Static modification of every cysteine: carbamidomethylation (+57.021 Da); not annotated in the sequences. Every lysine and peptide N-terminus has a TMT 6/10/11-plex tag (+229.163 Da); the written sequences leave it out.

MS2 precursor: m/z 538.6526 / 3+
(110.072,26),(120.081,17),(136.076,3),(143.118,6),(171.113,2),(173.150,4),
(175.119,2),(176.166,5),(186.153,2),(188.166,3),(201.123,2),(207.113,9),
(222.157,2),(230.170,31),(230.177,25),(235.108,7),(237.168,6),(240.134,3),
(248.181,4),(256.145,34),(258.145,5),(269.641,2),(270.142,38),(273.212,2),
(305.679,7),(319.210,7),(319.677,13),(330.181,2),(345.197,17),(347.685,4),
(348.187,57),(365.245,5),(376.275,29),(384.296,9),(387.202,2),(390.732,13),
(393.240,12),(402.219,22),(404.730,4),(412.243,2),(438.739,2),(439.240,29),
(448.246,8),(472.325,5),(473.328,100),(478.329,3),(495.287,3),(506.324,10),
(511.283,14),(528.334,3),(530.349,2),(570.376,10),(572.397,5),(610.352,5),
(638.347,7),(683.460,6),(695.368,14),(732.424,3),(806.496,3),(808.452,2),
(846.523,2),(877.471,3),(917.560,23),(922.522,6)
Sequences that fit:
* N(+0.98)GHVGISFVPK [99%]
Mods: deamidation on N1 | Molecular formula: C69[13C]8H122N16[15N]2O19 | Calculated monoisotopic mass: 1612.9343 Da | Precursor error: +1.1 ppm | Intensity explained: 68% | Bond coverage: 10 of 10 | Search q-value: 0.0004 | Source protein: Filamin-A (FLNA, P21333) | Protein positions: 2004-2014 | Neutral mass: 1612.936 Da | Order not shown by the fragments: none
Matched peaks:
immonium H	110.072
immonium F	120.081
int. GI-CO	143.118
int. GI	171.113
int. IS	201.123
int. SF-CO	207.113
tag ion	230.170
int. SF	235.108
y2^2	237.168
int. GIS-H2O	240.134
int. GIS	258.145
b3^2	270.142
b4^2	319.677
b1	345.197
b5^2	348.187
y1	376.275
b2	402.219
b6^2	404.730
b7-H2O^2	439.240
b7^2	448.246
y2	473.328
a3	511.283
y3	572.397
a4	610.352
b4	638.347
b5	695.368
y5	806.496
b6	808.452
b7-H2O	877.471

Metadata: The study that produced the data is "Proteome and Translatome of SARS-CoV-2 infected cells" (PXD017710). The sample originates from Homo sapiens. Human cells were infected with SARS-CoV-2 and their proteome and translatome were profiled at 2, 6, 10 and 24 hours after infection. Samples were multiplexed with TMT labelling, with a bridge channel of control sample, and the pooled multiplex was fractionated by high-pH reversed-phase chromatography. Conditions of this sample: run type: fraction series; material: cells; fraction: 7. Proteolysis was carried out with trypsin. MS/MS on Q Exactive HF, fragmentation by HCD.